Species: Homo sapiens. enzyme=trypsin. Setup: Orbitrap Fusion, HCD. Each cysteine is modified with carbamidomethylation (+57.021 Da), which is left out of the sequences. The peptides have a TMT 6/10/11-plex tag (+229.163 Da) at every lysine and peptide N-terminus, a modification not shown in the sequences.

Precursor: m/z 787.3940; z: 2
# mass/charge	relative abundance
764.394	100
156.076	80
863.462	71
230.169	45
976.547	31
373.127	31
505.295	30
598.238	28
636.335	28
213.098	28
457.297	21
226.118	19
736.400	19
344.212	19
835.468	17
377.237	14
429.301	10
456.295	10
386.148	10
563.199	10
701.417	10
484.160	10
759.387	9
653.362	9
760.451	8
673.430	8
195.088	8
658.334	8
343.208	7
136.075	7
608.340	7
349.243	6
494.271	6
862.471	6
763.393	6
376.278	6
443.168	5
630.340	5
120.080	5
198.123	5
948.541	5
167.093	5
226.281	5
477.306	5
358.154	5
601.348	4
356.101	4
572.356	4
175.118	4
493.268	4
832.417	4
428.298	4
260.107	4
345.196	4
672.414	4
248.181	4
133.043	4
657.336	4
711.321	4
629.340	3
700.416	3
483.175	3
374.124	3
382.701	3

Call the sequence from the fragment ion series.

Precursor m/z 787.3940 at 2+ works out to 1572.773 Da neutral mass.

y ladder from the C-terminus, baseline water + proton = 19.018:
y1 156.076: +137.058 = H
y2 213.098: +57.022 = G
y3 373.127: +160.029 = C(+57.02)
y5 598.238: +225.111 = tentatively P + Q, order unknown
y6 711.321: +113.083 = L/I
From the end of the y ladder to the whole peptide (MH+): 862.46 = a gap, not read here

From the N-terminus, the b series, with one proton (1.007) as its origin:
b1 377.237: +376.230 = F with the terminal +229.16
b2 505.295: +128.058 = Q
b3 636.335: +131.040 = M
b4 764.394: +128.059 = Q
b5 863.462: +99.068 = V
b6 976.547: +113.085 = L/I

The steps fix FQMQVL[gap 225.111]CGH, where a mass stands for residues that they leave open. L stands for leucine or isoleucine, which have the same mass.

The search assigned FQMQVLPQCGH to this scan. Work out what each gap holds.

Gap 225.111 -> PQ (225.111)
Calculated mass 1572.774 Da; observed 1572.773 Da.

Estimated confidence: near certain
Fragment ions:
- 156.08: y1+ +H
- 213.10: y2+ +G
- 373.13: y3+ +C
- 598.24: y5+ +PQ
- 711.32: y6+ +L
- 377.24: b1+ +F
- 505.30: b2+ +Q
- 636.34: b3+ +M
- 764.39: b4+ +Q
- 863.46: b5+ +V
- 976.55: b6+ +L
- 195.09: y2-H2O+
- 483.18: y4-H2O+
- 484.16: y4-NH3+
- 349.24: a1+
- 608.34: a3+
- 736.40: a4+
- 835.47: a5+
- 198.12: internal PQ-CO
- 226.12: internal PQ
- 260.11: internal QM
- 386.15: internal PQC
- 443.17: internal PQCG
- 120.08: F immonium
- 133.04: C(cam) immonium
- 230.17: whole tag